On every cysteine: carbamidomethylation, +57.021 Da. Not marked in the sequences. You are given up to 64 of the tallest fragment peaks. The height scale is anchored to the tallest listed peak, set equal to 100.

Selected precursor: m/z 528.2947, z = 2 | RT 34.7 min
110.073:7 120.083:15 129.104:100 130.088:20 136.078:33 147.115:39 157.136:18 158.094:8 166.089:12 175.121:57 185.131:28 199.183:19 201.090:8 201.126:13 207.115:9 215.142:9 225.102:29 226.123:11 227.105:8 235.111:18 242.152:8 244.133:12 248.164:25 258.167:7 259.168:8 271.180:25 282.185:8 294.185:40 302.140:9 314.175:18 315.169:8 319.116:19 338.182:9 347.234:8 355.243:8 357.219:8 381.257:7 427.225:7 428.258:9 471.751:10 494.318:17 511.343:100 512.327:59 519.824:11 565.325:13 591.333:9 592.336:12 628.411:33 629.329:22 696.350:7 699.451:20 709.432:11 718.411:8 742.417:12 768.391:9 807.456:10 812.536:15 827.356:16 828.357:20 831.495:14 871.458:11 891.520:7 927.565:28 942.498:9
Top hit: IAELGLM[Oxidation]HR (confident)
Formula: C45H78N14O13S
Precursor error: +14.7 ppm
Matched intensity: 20%
Backbone bonds with an ion: 5 of 8
Organism: Brochothrix thermosphacta
Order not shown by the fragments: G5-H8
Annotated peaks: 175.12 y1 | 185.13 b2 | 629.33 y5 | 157.14 a2 | 314.18 b3 | 565.33 y5-CH4SO | 742.42 y6 | 871.46 y7 | 471.75 y8(2+) | 807.46 y7-CH4SO | 942.50 y8 | 158.09 y1-NH3 | 315.17 y5(2+) | 427.23 y7-H2O(2+) | 110.07 imm(H)
Probable co-eluting peptide: KDIAPALVTK (2+, m/z 528.33): 147.12 y1 | 244.13 b2 | 248.16 y2 | 347.23 y3 | 357.22 b3 | 428.26 b4 | 628.41 y6 | 699.45 y7 | 709.43 b7 | 812.54 y8 | 927.57 y9

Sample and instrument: Conditions of this sample: material: bacterial cells; medium: meat simulation medium; time: exponential growth phase. The digestion used trypsin. MS2 spectra: HCD, acquired on Q Exactive HF-X.